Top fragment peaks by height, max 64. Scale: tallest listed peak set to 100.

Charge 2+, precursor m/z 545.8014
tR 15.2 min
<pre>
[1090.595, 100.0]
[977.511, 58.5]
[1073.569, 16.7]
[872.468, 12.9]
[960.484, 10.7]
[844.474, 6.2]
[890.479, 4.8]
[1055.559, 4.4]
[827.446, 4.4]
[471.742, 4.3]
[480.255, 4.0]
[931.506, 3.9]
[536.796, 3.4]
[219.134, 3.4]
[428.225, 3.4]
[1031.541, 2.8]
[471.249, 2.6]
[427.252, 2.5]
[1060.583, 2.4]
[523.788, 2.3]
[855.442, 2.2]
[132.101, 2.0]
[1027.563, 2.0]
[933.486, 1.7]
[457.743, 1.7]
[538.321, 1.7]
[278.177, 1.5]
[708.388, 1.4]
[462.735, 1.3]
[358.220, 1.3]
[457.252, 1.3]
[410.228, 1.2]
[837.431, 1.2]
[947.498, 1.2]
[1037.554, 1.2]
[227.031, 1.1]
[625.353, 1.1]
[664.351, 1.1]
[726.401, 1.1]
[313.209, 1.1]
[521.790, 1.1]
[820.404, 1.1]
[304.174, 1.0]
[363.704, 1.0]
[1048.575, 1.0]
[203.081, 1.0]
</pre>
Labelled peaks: 132.101 y1 +L, 219.134 y2 +S, 664.351 y6, 313.209 b2 +RR, 427.252 b3 +N, 278.177 b4^2+ +K, 872.468 b7 +STE, 480.255 b8^2+ +S, 410.228 b3-NH3, 538.321 b4-NH3, 625.353 b5-NH3, 726.401 b6-NH3, 363.704 b6-NH3^2+, 855.442 b7-NH3, 428.225 b7-NH3^2+, 471.249 b8-H2O^2+, 471.742 b8-NH3^2+, 844.474 a7, 536.796 precursor-H2O^2+, 1090.595 precursor
Proposed sequence: RRNKSTESL
How sure: 98%
Modifications: none; Monoisotopic mass: 1089.5891 Da; Cleavages seen: 5 of 8; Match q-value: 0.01; From protein: Large ribosomal subunit protein eL13 (RPL13, P26373); Protein positions: 102-110; Protein's organism: Homo sapiens; Order not shown by the fragments: S5-E7

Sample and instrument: Sample species: Homo sapiens. Recorded for this sample: material: lung tumor tissue; clinical group: non-small cell lung carcinoma; extract: MHC class I immunoprecipitation (W6/32), eluted peptides. Undigested sample; no protease applied. Spectrometer: orbitrap.